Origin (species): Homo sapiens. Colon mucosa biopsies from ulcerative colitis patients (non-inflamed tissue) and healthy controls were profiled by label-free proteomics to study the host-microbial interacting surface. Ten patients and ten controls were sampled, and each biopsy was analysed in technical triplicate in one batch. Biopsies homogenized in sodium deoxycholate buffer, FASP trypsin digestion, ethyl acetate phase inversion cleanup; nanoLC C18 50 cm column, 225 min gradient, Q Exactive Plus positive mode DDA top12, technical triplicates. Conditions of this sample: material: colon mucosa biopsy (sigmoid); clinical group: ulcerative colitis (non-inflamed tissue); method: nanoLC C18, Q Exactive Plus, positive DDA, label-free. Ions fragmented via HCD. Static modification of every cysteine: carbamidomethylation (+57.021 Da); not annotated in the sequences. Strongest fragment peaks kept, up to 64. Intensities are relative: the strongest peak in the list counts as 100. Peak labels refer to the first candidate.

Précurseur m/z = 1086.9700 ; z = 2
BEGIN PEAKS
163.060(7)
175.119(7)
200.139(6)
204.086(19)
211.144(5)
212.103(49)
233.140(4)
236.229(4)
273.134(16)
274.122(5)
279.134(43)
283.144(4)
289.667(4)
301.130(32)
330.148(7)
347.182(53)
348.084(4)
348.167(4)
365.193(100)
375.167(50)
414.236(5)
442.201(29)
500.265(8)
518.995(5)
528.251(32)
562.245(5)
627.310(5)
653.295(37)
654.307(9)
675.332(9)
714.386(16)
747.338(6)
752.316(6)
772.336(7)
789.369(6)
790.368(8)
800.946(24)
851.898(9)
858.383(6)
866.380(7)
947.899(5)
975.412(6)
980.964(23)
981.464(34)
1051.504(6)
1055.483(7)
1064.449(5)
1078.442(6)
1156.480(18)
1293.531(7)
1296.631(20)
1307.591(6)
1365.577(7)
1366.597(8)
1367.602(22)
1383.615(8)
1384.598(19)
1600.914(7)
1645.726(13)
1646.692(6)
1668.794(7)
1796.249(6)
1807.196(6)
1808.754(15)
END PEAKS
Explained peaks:
- 279.134: y_2
- 442.201: y_3
- 653.295: y_5
- 790.368: y_6
- 1384.598: y_12
- 1808.754: y_15
- 365.193: b_3
- 528.251: b_4
- 675.332: b_5
- 789.369: b_6
- 1078.442: b_9
- 1383.615: b_12
- 866.380: b_15²⁺
- 947.899: b_16²⁺
- 347.182: b_3-H2O
- 348.167: b_3-NH3
- 772.336: b_6-NH3
- 858.383: b_7-H2O
- 1365.577: b_12-H2O
- 1366.597: b_12-NH3
- 752.316: b_13-NH3²⁺
- 200.139: a_2
- 500.265: a_4
- 212.103: internal PN
- 273.134: internal HY-CO
- 301.130: internal HY
- 375.167: internal PNY
- 562.245: internal HYFN
Proposed sequence: NLHYFNSDSFASHPNYPY - 90%
Modifications: none
Error: -3.8 ppm
Protein match: Aldo-keto reductase family 1 member C3 (AKR1C3, P42330)
Species: Homo sapiens
Observed mass: 2171.925 Da